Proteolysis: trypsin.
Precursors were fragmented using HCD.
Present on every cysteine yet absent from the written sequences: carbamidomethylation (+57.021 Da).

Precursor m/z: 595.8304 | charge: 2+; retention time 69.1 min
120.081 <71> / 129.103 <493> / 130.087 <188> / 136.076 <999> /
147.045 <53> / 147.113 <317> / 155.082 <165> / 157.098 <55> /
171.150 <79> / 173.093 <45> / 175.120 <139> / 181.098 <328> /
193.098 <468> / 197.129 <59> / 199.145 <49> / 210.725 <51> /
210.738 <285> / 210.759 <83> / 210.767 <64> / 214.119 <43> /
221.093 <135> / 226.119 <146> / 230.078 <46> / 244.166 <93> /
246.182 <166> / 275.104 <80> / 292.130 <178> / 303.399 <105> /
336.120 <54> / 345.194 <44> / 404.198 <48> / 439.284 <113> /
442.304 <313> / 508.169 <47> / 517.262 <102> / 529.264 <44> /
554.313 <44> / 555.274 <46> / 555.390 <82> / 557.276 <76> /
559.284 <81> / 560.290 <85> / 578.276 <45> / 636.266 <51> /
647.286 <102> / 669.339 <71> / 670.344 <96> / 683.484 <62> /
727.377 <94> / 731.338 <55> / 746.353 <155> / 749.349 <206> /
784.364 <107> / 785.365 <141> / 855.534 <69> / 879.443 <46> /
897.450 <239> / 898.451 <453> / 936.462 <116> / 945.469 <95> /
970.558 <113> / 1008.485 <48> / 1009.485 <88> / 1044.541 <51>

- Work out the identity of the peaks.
  y1 +K 147.113
y2 +V 246.182
y4 +PV 442.304
y5 +I 555.390
y6 +K 683.484
y8 +GD 855.534
y9 +D 970.558
b2 +GY 221.093
b3 +D 336.120
b5 +GD 508.169
b6 +K 636.266
b7 +I 749.349
b9 +PV 945.469
b10 +V 1044.541
y1-H2O 129.103
y1-NH3 130.087
b7-H2O 731.338
a2 193.098
internal VV-CO 171.150
internal PV 197.129
internal VV 199.145
Imm-Y 136.076

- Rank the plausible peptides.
  GYDGDKIPVVK [good, 90%]

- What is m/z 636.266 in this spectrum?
  Peak m/z 636.266 -> b6: the first 6 residues (GYDGDK), charge 1+.

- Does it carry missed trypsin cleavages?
  1 (after K6).

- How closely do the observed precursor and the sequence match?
  Error +10.0 ppm vs. calculated m/z 595.8244.